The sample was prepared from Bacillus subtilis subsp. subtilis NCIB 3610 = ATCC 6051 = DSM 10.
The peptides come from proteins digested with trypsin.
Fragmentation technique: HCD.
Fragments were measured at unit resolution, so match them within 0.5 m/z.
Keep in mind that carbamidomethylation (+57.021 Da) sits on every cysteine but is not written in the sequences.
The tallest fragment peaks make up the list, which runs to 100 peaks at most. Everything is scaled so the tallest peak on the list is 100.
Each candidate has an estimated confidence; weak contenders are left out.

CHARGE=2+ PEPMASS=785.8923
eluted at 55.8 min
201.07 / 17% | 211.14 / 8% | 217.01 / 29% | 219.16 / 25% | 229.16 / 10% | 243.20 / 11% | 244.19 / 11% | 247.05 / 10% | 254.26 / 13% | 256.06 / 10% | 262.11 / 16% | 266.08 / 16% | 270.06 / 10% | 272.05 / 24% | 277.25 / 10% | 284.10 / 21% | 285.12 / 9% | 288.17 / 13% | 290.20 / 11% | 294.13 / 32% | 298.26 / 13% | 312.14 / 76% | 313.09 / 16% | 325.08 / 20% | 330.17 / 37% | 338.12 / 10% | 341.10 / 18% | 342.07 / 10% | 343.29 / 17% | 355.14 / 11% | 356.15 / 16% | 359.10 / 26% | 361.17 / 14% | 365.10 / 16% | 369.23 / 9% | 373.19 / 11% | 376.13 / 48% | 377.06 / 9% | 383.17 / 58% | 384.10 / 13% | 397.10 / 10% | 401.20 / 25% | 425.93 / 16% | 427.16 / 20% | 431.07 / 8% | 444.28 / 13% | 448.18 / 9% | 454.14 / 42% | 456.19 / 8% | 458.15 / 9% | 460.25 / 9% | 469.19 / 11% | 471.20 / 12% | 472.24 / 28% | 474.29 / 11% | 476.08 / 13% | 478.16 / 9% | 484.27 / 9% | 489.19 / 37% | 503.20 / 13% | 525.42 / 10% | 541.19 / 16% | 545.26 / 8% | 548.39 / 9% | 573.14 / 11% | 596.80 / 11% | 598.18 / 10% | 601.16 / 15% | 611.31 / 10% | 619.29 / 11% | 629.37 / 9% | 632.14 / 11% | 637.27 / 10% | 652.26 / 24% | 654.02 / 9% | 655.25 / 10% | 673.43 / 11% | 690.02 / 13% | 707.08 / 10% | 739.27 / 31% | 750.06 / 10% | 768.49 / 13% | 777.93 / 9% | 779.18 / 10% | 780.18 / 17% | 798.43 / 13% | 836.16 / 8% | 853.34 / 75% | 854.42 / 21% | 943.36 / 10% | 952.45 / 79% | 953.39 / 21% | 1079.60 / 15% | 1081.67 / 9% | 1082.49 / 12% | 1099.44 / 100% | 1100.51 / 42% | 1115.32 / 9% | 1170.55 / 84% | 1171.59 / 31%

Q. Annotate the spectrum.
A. 217.01 [b2]; 262.11 [y2]; 312.14 [b3-H2O]; 330.17 [b3]; 359.10 [y3-NH3]; 373.19 [a4]; 376.13 [y3]; 377.06 [y3 isotope]; 383.17 [b4-H2O]; 384.10 [b4-H2O isotope]; 401.20 [b4]; 427.16 [y7 2+]; 454.14 [b5-H2O]; 471.20 [y4-H2O]; 472.24 [b5]; 489.19 [y4]; 601.16 [b6-H2O]; 619.29 [b6]; 652.26 [y5]; 739.27 [y6]; 853.34 [y7]; 854.42 [y7 isotope]; 952.45 [y8]; 953.39 [y8 isotope]; 1082.49 [b10]; 1099.44 [y9]; 1100.51 [y9 isotope]; 1170.55 [y10]; 1171.59 [y10 isotope]

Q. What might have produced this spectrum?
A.
#1 ESLAAFVNSYLNDK (confidence 0.99)

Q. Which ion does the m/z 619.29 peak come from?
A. Peak m/z 619.29 -> b6: the first 6 residues (ESLAAF), charge 1+.

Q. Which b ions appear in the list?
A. b2, b3, b4, b5, b6 and b10.